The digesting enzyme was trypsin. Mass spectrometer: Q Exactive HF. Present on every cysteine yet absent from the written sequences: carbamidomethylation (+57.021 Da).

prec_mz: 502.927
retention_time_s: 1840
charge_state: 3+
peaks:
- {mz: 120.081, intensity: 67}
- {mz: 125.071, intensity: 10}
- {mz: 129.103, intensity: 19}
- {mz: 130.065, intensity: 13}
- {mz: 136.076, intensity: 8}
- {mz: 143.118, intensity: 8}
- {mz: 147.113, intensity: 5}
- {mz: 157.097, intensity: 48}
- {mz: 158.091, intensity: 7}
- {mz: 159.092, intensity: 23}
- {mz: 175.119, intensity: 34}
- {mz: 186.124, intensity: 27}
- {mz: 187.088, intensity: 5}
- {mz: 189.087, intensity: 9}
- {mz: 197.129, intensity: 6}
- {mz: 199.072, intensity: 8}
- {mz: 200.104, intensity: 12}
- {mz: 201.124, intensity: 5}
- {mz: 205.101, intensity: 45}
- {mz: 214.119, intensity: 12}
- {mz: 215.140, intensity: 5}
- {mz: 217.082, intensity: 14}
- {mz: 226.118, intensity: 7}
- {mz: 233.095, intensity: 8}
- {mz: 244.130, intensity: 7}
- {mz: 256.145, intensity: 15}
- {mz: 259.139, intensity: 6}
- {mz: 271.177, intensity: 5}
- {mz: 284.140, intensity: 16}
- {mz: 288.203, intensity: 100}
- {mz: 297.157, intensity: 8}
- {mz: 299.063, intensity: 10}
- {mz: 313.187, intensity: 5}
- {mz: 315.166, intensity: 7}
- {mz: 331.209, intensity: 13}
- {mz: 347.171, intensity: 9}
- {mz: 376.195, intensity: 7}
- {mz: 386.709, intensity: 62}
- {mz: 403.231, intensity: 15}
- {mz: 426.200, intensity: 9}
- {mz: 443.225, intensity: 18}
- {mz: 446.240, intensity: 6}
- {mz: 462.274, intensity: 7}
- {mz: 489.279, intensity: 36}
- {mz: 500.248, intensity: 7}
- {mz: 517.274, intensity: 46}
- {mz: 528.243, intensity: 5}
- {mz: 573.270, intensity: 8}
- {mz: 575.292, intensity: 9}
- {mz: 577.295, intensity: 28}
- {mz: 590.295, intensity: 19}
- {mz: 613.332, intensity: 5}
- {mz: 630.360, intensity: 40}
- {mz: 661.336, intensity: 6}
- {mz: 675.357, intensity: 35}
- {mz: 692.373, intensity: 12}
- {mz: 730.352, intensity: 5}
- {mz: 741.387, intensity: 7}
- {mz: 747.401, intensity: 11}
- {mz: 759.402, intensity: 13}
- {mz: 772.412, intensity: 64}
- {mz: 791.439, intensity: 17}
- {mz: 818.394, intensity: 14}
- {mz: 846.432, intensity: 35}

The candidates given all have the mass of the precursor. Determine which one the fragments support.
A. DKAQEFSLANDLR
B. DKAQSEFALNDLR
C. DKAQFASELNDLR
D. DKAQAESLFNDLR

Answer C: DKAQFASELNDLR. b and y ions matched: 8 for A, 9 for B, 13 for C and 8 for D.

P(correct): 99%
Peak identities: F immonium at 120.081; y1-NH3 at 158.091; y1 at 175.119; int SE-CO at 189.087; int SE-H2O at 199.072; int AQ at 200.104; int SE at 217.082; b2-H2O at 226.118; b2 at 244.130; y4^2 at 259.139; y2-NH3 at 271.177; y2 at 288.203; b3-H2O at 297.157; b3 at 315.166; int AQF at 347.171; y3 at 403.231; b4-NH3 at 426.200; b4 at 443.225; y4-NH3 at 500.248; y4 at 517.274; b5-NH3 at 573.270; b5 at 590.295; y5-NH3 at 613.332; y5 at 630.360; b6 at 661.336; b7-H2O at 730.352; y6-H2O at 741.387; y6 at 759.402; y7 at 846.432
Apparently also in the isolation window: TMPWLNSR (2+), giving b2 at 233.095; y3 at 376.195; y4 at 489.279; y5 at 675.357; y6 at 772.412